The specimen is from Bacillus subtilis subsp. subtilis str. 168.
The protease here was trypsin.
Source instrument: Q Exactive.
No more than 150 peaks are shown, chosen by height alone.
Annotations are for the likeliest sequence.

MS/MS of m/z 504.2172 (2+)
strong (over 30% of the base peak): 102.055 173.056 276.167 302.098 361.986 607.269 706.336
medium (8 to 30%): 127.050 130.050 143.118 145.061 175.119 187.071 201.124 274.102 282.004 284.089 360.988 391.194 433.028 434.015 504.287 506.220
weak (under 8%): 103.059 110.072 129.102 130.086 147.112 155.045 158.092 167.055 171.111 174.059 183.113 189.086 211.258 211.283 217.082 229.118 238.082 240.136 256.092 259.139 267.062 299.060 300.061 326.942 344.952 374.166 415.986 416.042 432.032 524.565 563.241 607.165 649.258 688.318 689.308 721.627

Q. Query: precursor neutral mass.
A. Taking the proton mass 1.00728 off the m/z and then multiplying by 2 gives 1006.420 Da.

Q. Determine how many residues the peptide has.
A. It has 9 residues.

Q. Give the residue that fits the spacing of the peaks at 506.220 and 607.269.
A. The gap is 101.049, which matches threonine (T), residue mass 101.048.

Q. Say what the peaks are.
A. 102.055 [immonium E]; 103.059 [immonium E isotope]; 145.061 [a2]; 155.045 [b2-H2O]; 158.092 [y1-NH3]; 173.056 [b2]; 174.059 [b2 isotope]; 175.119 [y1]; 183.113 [internal VT-H2O]; 187.071 [internal GE]; 189.086 [internal TD-CO]; 201.124 [internal VT]; 217.082 [internal TD]; 229.118 [internal EV]; 259.139 [y2-NH3]; 274.102 [a3]; 276.167 [y2]; 284.089 [b3-H2O]; 302.098 [b3]; 374.166 [y3-NH3]; 391.194 [y3]; 506.220 [y4]; 607.269 [y5]; 689.308 [y6-NH3]; 706.336 [y6]

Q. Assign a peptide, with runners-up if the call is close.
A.
- DGEVTDDTR: high

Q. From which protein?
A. Phosphoglycerate kinase (pgk, P40924), residues 28 to 36.

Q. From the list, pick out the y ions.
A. y1, y2, y3, y4, y5 and y6.